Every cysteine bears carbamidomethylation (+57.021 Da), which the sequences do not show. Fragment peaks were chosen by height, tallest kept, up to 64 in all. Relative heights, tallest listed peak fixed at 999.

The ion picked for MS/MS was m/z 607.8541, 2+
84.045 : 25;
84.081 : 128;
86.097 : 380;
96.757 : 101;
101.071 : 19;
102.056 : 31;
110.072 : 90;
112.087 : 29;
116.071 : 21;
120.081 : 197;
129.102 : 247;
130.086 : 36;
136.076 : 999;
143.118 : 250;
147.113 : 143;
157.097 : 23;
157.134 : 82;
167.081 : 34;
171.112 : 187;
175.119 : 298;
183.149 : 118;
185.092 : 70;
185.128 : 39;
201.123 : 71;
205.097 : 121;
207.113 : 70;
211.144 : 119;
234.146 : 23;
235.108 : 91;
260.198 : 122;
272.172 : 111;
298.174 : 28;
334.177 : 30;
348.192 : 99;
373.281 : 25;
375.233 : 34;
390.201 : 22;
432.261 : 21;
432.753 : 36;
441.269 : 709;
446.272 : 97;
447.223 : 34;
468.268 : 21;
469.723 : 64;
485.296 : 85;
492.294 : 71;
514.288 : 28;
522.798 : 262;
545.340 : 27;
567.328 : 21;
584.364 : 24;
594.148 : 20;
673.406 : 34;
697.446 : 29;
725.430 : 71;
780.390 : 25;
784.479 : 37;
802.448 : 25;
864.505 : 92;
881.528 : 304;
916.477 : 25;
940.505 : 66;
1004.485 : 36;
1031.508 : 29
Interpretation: AVYPSIVGRPR
Estimated confidence: 99%
PTMs: none
Theoretical neutral mass: 1213.6931 Da
Share of listed intensity explained: 66%
Bonds covered: 8 of 10
Protein match: Non-muscle actin 6.2 (TRIADDRAFT_63375, B3S5E4)
Order taken from the database: A1-V2, G8-R9
Identified fragments: {"175.119": "y(1) +R", "272.172": "y(2) +P", "485.296": "y(4) +GR", "584.364": "y(5) +V", "697.446": "y(6) +I", "784.479": "y(7) +S", "881.528": "y(8) +P", "441.269": "y(8)++", "522.798": "y(9)++ +Y", "171.112": "b(2) +AV", "334.177": "b(3) +Y", "468.268": "y(4)-NH3", "567.328": "y(5)-NH3", "864.505": "y(8)-NH3", "432.261": "y(8)-H2O++", "432.753": "y(8)-NH3++", "514.288": "y(9)-NH3++", "143.118": "a(2)", "129.102": "VG-CO internal", "157.097": "VG internal", "167.081": "PS-H2O internal", "185.092": "PS internal", "201.123": "SI internal", "298.174": "PSI internal", "447.223": "VYPS internal", "86.097": "imm. L/I", "112.087": "imm. R-NH3", "136.076": "imm. Y"}
Probably mixed in: LADNEQVASLR (2+, m/z 608.32): b(2) 185.128, y(3) 375.233, y(4) 446.272, y(5) 545.340, y(9) 1031.508

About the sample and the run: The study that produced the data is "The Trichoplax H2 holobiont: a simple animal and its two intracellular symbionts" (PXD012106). Sample source (organism): Trichoplax sp. H2. Conditions of this sample: material: whole animals. For digestion, trypsin was used. Precursors were fragmented using HCD; instrument: Q Exactive.